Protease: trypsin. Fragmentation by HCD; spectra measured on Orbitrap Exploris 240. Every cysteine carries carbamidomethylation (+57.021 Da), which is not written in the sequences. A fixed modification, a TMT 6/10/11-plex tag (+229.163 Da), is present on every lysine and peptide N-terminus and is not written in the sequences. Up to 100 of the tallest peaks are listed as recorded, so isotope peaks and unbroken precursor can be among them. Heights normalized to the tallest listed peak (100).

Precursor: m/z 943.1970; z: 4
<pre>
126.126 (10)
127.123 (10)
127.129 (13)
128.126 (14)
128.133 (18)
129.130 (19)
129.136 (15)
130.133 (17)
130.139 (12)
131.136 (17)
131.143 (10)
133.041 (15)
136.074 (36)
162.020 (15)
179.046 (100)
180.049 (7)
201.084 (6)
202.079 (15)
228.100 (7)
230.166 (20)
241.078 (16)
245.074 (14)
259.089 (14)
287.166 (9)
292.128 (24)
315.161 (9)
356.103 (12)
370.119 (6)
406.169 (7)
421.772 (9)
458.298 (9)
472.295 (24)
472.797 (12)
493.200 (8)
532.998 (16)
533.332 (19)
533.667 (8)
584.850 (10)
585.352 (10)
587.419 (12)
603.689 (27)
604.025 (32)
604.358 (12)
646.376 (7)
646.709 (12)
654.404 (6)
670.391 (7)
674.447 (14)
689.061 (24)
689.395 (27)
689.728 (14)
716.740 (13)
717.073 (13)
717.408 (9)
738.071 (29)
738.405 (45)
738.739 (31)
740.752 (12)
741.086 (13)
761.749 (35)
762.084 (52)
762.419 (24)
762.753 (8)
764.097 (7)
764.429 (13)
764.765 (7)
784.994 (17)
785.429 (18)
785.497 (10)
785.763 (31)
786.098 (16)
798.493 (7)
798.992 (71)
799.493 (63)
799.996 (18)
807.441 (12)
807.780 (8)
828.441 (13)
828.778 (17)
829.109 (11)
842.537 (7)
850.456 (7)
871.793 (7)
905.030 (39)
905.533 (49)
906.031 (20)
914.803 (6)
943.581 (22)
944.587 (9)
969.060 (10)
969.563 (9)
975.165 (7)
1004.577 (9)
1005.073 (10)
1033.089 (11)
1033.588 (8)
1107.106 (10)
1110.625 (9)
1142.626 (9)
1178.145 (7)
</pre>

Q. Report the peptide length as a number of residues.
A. Peptide length = 30 residues.

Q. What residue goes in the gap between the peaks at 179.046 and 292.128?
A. The residue matching the gap of 113.082 is leucine or isoleucine (L/I), residue mass 113.084.

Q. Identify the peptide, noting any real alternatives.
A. KSPATPQAKPDGAAGM[+15.9949]AAEEEEDEYSGGLC (99%)

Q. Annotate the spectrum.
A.
m/z 179.046: y1
m/z 292.128: y2
m/z 406.169: y4
m/z 493.200: y5
m/z 587.419: b1
m/z 674.447: b2
m/z 842.537: b4
m/z 421.772: b4++
m/z 472.295: b5++
m/z 584.850: b7++
m/z 798.992: b9++
m/z 532.998: b9+++
m/z 905.030: b11++
m/z 603.689: b11+++
m/z 969.060: b13++
m/z 646.376: b13+++
m/z 1004.577: b14++
m/z 1033.089: b15++
m/z 689.061: b15+++
m/z 738.071: b16+++
m/z 761.749: b17+++
m/z 785.429: b18+++
m/z 828.441: b19+++
m/z 201.084: internal-AE
m/z 202.079: internal-SGG
m/z 241.078: internal-EE-H2O
m/z 245.074: internal-ED
m/z 259.089: internal-EE
m/z 315.161: internal-SGGL
m/z 654.404: internal-PQAK
m/z 133.041: imm. C(cam)
m/z 136.074: imm. Y
m/z 230.166: cleaved tag
m/z 126.126: reporter ion
m/z 127.123: reporter ion
m/z 127.129: reporter ion
m/z 128.126: reporter ion
m/z 128.133: reporter ion
m/z 129.130: reporter ion
m/z 129.136: reporter ion
m/z 130.133: reporter ion
m/z 130.139: reporter ion
m/z 131.136: reporter ion
m/z 131.143: reporter ion
m/z 180.049: y1 13C
m/z 472.797: b5++ 13C
m/z 533.332: b9+++ 13C
m/z 533.667: b9+++ 13C2
m/z 585.352: b7++ 13C
m/z 604.025: b11+++ 13C
m/z 604.358: b11+++ 13C2
m/z 646.709: b13+++ 13C
m/z 689.395: b15+++ 13C
m/z 689.728: b15+++ 13C2
m/z 738.405: b16+++ 13C
m/z 738.739: b16+++ 13C2
m/z 762.084: b17+++ 13C
m/z 762.419: b17+++ 13C2
m/z 762.753: b17+++ 13C3
m/z 785.763: b18+++ 13C
m/z 786.098: b18+++ 13C2
m/z 799.493: b9++ 13C
m/z 799.996: b9++ 13C2
m/z 828.778: b19+++ 13C
m/z 829.109: b19+++ 13C2
m/z 905.533: b11++ 13C
m/z 906.031: b11++ 13C2
m/z 969.563: b13++ 13C
m/z 1005.073: b14++ 13C
m/z 1033.588: b15++ 13C

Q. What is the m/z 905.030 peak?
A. The annotation at m/z 905.030 is b11++, which stands for the first 11 residues (KSPATPQAKPD), charge 2+.

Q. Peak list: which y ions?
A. y1, y2, y4 and y5.